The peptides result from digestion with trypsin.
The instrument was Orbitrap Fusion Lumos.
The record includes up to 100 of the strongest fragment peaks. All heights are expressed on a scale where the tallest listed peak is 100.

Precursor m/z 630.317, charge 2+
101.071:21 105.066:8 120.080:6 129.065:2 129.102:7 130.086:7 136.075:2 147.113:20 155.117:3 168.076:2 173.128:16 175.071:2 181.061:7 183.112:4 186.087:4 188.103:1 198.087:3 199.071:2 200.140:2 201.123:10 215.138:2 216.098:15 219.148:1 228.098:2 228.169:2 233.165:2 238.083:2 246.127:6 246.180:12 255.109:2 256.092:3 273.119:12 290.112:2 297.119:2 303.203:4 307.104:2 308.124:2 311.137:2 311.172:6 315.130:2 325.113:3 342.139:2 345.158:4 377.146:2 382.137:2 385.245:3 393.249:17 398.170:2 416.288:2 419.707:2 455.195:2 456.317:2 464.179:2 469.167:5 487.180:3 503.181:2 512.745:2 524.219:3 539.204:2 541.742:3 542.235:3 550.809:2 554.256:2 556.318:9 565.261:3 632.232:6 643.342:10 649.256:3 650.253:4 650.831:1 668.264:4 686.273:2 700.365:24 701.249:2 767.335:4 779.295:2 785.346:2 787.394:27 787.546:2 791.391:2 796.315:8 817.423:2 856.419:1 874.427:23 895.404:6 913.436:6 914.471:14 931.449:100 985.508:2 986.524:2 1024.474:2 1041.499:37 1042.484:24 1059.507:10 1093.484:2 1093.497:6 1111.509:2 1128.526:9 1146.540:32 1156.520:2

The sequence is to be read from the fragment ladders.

Precursor at m/z 630.317 and 2+, hence neutral mass 1258.619 Da.

y series | from C-terminus | start H2O + H+ (19.018):
y1 147.113: +128.095 = K
y2 246.180: +99.067 = V
y3 393.249: +147.069 = F
y5 643.342: +250.093 = a mass that would fit S + Y
y6 700.365: +57.023 = G
y7 787.394: +87.029 = S
y8 874.427: +87.033 = S
y9 931.449: +57.022 = G
y10 1059.507: +128.058 = Q
y11 1146.540: +87.033 = S
Mass difference, last y ion to MH+: 113.09 = L/I

What the steps support is LSQGSSG[gap 250.093]FVK; they leave the rest open. L stands for leucine or isoleucine, which have the same mass.

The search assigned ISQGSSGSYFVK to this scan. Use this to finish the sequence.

250.093 Da is SY, whose residues add up to 250.095.
Its calculated mass is 1258.619 Da, and the precursor gives 1258.619.

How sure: 0.99
Peak annotations: 101.071 Imm-Q | 120.080 Imm-F | 129.102 y1-H2O+ | 130.086 y1-NH3+ | 136.075 Imm-Y | 147.113 y1+ | 173.128 a2+ | 175.071 internal SS | 183.112 b2-H2O+ | 186.087 internal QG | 188.103 internal SQ-CO | 198.087 internal SQ-H2O | 201.123 b2+ | 216.098 internal SQ | 228.169 y2-H2O+ | 246.180 y2+ | 255.109 internal SQG-H2O | 273.119 internal SQG | 290.112 internal GSY-H2O | 308.124 internal GSY | 311.137 internal YF | 311.172 b3-H2O+ | 393.249 y3+ | 398.170 internal SYF | 565.261 y11-NH3++ | 643.342 y5+ | 700.365 y6+ | 787.394 y7+ | 856.419 y8-H2O+ | 874.427 y8+ | 913.436 y9-H2O+ | 931.449 y9+ | 1041.499 y10-H2O+ | 1042.484 y10-NH3+ | 1059.507 y10+ | 1128.526 y11-H2O+ | 1146.540 y11+